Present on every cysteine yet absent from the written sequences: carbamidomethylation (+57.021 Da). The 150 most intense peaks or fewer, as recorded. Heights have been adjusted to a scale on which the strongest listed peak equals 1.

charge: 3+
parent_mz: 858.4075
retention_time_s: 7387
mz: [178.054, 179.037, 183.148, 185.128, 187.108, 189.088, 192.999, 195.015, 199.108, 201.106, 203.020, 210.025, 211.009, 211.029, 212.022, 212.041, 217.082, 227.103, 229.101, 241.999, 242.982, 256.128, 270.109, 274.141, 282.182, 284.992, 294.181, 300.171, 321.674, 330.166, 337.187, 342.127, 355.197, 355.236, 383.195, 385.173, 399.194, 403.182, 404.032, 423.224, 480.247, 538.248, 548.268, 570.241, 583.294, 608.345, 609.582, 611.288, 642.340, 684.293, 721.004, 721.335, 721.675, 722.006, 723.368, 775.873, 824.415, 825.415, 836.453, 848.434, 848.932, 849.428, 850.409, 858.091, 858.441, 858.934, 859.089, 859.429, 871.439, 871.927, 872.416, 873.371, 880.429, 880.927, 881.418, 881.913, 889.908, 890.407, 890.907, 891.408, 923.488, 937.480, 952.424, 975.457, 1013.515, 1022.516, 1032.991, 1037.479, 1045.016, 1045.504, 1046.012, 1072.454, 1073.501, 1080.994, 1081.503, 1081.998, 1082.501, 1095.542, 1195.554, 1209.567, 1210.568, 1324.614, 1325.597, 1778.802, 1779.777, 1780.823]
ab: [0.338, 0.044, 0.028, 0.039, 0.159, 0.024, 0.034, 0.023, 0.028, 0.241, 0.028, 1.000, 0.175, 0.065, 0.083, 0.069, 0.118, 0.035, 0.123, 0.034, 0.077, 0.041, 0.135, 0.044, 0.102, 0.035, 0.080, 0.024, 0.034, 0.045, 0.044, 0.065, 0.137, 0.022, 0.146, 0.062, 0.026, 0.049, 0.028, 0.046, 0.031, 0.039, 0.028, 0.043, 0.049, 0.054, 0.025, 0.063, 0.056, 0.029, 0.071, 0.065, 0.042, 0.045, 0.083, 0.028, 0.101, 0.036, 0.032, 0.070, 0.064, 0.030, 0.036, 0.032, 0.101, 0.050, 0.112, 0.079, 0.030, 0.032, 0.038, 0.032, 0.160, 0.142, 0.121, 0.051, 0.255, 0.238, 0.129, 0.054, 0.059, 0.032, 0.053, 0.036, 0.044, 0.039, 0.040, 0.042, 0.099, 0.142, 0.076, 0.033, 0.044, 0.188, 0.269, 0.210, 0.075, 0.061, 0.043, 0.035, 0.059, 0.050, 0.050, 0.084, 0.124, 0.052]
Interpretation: ALPMPDGLPEDIDNGDVSAKDEFK - 0.99
Chemical formula: C111H173N27O41S
Precursor mass error: +0.1 ppm
Explained intensity: 25%
Backbone bonds with an ion: 12 of 23
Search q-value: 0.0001
From protein: Eukaryotic translation elongation factor 2 (eEF2, P13060)
Ion assignments: 185.13 [b2], 282.18 [b3], 294.18 [y2], 423.22 [y3], 538.25 [y4], 548.27 [y10^2], 824.42 [y7], 825.42 [y7 iso1], 889.91 [y16^2], 890.41 [y16^2 iso1], 890.91 [y16^2 iso2], 891.41 [y16^2 iso3], 923.49 [y8], 1080.99 [y20^2], 1081.50 [y20^2 iso1], 1082.00 [y20^2 iso2], 1082.50 [y20^2 iso3], 1095.54 [y10], 1209.57 [y11], 1324.61 [y12], 1778.80 [y16]

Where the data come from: The sample derives from Drosophila melanogaster. Whole flies lysed, anti-GFP immunoprecipitation (uMACS), methanol/ammonium acetate precipitation, reduction-alkylation, trypsin digestion; nanoLC C18 reversed-phase, Q Exactive Plus, positive mode DDA, HCD; spectral counting. Recorded for this sample: material: whole adult flies; extract: anti-GFP immunoprecipitate. Enzyme: trypsin.